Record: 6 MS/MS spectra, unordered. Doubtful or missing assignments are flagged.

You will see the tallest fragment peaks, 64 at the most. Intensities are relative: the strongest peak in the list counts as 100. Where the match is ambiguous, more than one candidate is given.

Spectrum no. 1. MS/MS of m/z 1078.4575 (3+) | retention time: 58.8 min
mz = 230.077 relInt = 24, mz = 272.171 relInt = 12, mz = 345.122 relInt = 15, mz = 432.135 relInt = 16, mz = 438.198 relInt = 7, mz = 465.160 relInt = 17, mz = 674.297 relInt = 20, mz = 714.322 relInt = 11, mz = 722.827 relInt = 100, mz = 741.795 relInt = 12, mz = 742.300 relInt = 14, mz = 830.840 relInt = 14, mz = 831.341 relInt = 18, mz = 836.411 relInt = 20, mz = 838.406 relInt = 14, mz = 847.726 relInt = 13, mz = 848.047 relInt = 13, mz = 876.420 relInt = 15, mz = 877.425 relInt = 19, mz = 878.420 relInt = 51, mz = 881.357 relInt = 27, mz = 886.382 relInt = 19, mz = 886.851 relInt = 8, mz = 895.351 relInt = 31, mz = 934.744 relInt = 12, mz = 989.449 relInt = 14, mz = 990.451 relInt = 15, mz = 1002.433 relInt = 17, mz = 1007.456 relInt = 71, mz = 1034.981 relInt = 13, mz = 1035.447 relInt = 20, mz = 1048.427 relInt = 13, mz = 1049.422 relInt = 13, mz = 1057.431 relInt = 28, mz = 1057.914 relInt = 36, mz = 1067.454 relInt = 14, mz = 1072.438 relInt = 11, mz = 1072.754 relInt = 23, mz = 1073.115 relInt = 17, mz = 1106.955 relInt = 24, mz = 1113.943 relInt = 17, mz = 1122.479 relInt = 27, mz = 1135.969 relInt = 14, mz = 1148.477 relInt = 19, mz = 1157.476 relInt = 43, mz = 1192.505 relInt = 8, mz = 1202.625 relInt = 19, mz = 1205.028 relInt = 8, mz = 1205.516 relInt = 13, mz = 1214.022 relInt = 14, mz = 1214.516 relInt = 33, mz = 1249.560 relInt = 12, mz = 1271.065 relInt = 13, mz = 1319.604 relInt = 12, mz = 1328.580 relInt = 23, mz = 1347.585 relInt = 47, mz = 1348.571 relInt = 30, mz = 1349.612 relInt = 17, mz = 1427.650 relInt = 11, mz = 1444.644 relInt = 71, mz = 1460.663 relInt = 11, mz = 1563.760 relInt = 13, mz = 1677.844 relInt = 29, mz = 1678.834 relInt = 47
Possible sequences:
  DNSDFDLLTVSETANEPPQDEGNSFNSPR plus a potassium ion in place of a proton (+37.956 Da), site not determined - 40%
Identified fragments: 272.171 (y2) | 878.420 (y8) | 1007.456 (y9) | 1122.479 (y10) | 1347.585 (y12) | 674.297 (y12(2+)) | 1444.644 (y13) | 722.827 (y13(2+)) | 1057.431 (y19(2+)) | 1106.955 (y20(2+)) | 1157.476 (y21(2+)) | 1214.022 (y22(2+)) | 230.077 (b2) | 432.135 (b4) | 989.449 (y9-H2O) | 714.322 (y13-NH3(2+)) | 1048.427 (y19-H2O(2+)) | 1148.477 (y21-H2O(2+)) | 1205.028 (y22-H2O(2+)) | 1205.516 (y22-NH3(2+)) | 1072.438 (precursor-H2O(3+)) | 438.198 (int(NEPP)) | 465.160 (int(SDFD)) | 990.451 (y9-H2O+i) | 1214.516 (y22(2+)+i)

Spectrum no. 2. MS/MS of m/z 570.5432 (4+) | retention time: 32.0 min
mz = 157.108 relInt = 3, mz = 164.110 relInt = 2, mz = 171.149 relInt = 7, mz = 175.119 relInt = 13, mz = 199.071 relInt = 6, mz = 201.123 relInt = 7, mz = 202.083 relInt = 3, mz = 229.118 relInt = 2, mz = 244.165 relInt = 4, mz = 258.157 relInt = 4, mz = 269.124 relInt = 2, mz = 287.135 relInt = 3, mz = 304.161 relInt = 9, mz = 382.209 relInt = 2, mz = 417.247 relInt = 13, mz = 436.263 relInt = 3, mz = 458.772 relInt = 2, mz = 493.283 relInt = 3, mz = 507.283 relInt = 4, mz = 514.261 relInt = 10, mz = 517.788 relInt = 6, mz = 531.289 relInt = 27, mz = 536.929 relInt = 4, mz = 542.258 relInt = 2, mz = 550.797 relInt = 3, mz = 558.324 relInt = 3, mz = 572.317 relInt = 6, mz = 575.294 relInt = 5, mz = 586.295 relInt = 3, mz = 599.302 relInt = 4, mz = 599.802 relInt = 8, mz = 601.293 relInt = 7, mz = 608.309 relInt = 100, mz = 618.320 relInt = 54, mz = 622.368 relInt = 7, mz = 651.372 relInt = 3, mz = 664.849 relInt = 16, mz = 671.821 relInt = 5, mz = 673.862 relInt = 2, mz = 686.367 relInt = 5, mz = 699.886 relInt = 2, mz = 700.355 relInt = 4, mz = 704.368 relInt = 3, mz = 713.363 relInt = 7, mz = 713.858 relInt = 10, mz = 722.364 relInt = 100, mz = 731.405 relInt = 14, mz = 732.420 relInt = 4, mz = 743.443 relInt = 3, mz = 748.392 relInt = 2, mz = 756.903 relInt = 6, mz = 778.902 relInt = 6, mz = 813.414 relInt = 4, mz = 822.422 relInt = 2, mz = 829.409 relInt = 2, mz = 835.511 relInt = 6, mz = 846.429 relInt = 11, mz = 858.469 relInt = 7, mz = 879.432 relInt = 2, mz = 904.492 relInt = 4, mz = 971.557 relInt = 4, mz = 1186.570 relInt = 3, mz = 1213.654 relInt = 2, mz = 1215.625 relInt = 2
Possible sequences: unassigned

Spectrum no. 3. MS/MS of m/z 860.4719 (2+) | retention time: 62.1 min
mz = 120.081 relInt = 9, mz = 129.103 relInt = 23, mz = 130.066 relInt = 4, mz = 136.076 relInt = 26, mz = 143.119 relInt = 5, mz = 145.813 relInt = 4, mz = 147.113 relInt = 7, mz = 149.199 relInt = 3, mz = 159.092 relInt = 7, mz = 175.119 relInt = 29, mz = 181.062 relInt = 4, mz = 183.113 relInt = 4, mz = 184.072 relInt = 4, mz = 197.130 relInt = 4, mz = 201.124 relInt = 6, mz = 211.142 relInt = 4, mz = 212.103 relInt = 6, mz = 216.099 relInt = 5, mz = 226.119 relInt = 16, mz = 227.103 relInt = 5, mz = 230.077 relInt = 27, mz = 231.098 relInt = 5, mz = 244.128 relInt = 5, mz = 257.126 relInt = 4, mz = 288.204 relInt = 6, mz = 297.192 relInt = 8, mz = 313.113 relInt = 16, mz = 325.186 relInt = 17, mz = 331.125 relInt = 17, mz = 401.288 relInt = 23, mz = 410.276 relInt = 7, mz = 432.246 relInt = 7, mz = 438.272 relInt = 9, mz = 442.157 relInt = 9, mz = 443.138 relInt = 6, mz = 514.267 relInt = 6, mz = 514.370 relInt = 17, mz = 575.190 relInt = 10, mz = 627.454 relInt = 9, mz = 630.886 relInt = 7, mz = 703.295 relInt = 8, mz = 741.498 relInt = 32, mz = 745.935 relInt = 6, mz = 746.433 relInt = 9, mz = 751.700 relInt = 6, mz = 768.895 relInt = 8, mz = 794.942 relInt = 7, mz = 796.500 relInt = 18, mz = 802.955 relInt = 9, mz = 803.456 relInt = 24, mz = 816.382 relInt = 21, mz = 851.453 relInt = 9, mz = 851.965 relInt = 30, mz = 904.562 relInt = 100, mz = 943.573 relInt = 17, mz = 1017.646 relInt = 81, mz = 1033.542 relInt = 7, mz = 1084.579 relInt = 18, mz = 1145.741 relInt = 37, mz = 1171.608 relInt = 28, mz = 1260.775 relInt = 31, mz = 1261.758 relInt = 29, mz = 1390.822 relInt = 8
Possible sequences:
  N[Deamidated]NTEDKLYNLLLLR - 90%
  NN[Deamidated]TEDKLYNLLLLR - 10%
Same sequence; the site is what is uncertain.
Elemental formula: C76H126N20O25; Precursor mass error: +5.2 ppm; Residues the ladder does not order: none
Identified fragments for the leading candidate: 175.119 (y1) | 288.204 (y2) | 401.288 (y3) | 514.370 (y4) | 627.454 (y5) | 741.498 (y6) | 904.562 (y7) | 1017.646 (y8) | 1145.741 (y9) | 1260.775 (y10) | 630.886 (y10(2+)) | 745.935 (y12(2+)) | 802.955 (y13(2+)) | 230.077 (b2) | 331.125 (b3) | 575.190 (b5) | 703.295 (b6) | 816.382 (b7) | 313.113 (b3-H2O) | 442.157 (b4-H2O) | 443.138 (b4-NH3) | 216.099 (int(NT)) | 231.098 (int(TE)) | 244.128 (int(DK)) | 136.076 (imm. Y) | 746.433 (y12(2+)+i)

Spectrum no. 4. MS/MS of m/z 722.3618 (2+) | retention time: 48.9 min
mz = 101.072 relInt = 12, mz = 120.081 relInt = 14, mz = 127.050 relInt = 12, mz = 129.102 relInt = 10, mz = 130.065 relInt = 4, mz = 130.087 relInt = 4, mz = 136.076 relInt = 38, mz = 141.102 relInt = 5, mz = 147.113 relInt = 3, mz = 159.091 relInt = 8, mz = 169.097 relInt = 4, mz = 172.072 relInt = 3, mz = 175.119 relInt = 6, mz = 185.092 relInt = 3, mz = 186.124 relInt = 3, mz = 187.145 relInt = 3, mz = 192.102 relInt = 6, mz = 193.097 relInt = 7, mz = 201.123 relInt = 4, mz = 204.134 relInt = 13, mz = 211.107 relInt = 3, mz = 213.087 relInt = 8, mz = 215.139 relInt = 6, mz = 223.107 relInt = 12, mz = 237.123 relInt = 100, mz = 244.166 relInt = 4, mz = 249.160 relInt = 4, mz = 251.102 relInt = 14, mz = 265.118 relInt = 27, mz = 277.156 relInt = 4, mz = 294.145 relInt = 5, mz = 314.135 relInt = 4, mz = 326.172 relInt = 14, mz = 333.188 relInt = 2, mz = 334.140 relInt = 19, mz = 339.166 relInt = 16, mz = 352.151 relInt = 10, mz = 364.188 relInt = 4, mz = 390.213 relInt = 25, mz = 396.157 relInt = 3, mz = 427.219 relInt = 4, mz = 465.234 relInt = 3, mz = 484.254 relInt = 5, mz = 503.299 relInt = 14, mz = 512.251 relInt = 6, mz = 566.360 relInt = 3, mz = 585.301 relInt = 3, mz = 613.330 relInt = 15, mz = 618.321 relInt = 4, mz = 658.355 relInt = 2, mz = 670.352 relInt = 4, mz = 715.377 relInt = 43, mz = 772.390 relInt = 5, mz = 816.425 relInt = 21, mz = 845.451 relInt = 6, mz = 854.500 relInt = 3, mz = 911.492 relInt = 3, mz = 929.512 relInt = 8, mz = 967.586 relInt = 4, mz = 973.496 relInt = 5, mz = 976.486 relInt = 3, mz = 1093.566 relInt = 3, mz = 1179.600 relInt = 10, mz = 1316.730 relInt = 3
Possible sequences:
  TYSYLTPDLWK[Carbamidomethyl] - 50%
Identified fragments: 204.134 (y1) | 390.213 (y2) | 503.299 (y3) | 618.321 (y4) | 715.377 (y5) | 816.425 (y6) | 929.512 (y7) | 1179.600 (y9) | 265.118 (b2) | 352.151 (b3) | 186.124 (y1-H2O) | 911.492 (y7-H2O) | 334.140 (b3-H2O) | 237.123 (a2) | 185.092 (int(PD-CO)) | 187.145 (int(LT-CO)) | 213.087 (int(PD)) | 215.139 (int(LT)) | 223.107 (int(YS-CO)) | 249.160 (int(YL-CO)) | 251.102 (int(YS)) | 277.156 (int(YL)) | 314.135 (int(TPD)) | 326.172 (int(PDL)) | 364.188 (int(SYL)) | 427.219 (int(LTPD)) | 465.234 (int(SYLT)) | 512.251 (int(PDLW)) | 136.076 (imm. Y) | 159.091 (imm. W)

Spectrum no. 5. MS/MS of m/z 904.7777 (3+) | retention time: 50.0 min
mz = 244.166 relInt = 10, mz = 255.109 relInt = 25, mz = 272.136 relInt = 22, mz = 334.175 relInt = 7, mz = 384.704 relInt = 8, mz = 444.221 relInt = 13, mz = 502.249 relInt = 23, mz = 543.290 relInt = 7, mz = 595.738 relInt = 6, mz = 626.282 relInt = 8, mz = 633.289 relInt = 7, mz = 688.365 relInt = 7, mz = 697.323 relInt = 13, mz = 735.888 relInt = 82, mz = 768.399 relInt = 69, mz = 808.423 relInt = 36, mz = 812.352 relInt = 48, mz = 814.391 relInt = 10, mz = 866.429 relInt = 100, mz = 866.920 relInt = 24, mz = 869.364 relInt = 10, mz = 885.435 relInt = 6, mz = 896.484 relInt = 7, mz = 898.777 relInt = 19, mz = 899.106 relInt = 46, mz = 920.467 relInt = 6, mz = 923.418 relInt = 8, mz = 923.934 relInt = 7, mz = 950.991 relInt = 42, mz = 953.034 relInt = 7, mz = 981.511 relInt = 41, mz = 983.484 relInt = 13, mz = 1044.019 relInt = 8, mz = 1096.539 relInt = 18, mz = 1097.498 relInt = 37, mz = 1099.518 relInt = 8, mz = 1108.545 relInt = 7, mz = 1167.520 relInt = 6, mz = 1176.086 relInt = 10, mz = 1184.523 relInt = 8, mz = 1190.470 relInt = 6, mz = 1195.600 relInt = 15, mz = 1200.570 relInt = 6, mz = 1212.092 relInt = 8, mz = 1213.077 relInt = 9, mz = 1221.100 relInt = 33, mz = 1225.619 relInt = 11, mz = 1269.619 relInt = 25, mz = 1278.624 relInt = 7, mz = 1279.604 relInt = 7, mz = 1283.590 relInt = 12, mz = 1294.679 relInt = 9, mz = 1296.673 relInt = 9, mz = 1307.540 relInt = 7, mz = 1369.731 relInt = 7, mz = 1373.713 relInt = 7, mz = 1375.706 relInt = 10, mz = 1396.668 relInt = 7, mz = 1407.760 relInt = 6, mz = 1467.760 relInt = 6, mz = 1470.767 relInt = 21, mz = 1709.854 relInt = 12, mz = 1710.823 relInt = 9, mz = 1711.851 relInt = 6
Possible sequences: unknown

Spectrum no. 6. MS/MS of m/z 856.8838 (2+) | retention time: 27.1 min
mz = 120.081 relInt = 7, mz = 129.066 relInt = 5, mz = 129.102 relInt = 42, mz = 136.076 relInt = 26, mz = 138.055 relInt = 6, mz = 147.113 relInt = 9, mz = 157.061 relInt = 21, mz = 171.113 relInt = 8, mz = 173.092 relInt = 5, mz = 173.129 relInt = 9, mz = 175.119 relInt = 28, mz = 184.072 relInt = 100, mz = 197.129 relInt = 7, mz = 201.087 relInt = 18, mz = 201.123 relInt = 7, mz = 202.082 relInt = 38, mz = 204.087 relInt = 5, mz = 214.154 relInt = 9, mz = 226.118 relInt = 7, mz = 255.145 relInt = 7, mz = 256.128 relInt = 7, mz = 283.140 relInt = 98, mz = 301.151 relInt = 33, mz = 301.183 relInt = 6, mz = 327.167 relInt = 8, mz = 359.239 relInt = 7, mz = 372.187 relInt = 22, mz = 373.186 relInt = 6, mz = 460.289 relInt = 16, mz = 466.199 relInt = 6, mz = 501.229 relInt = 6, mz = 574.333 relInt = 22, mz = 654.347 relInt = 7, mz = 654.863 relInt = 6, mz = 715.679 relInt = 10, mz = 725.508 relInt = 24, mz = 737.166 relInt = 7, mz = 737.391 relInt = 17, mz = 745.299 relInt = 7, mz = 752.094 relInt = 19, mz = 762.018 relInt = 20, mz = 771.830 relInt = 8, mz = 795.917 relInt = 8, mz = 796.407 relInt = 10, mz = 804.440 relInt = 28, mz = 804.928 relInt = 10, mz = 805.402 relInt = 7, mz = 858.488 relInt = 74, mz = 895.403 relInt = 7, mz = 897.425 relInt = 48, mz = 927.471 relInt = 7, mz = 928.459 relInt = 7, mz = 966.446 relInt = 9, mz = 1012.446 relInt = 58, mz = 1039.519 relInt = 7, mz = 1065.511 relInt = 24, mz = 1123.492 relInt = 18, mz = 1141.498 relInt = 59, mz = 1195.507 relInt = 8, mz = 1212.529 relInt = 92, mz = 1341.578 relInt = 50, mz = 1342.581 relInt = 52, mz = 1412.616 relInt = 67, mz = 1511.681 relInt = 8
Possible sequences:
  [Carbamidomethyl]-GSVAEAEDC[Carbamidomethyl]YNTALR - 70%
Identified fragments: 175.119 (y1) | 359.239 (y3) | 460.289 (y4) | 574.333 (y5) | 737.391 (y6) | 897.425 (y7) | 1012.446 (y8) | 1141.498 (y9) | 1212.529 (y10) | 1341.578 (y11) | 1412.616 (y12) | 1511.681 (y13) | 202.082 (b2) | 301.151 (b3) | 372.187 (b4) | 501.229 (b5) | 1123.492 (y9-H2O) | 1195.507 (y10-NH3) | 184.072 (b2-H2O) | 283.140 (b3-H2O) | 171.113 (int(VA)) | 173.092 (int(TA)) | 201.087 (int(AE)) | 136.076 (imm. Y) | 1342.581 (y11+i)

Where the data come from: Species: Homo sapiens. Recorded for this sample: strain: HEK293T; material: cells; treatment: paclitaxel (mitotic arrest); time: mitosis; medium: DMEM with 10% fetal bovine serum; extract: anti-FLAG immunoprecipitation, in-gel digest. Cleaved with trypsin. Instrument: Q Exactive HF, HCD.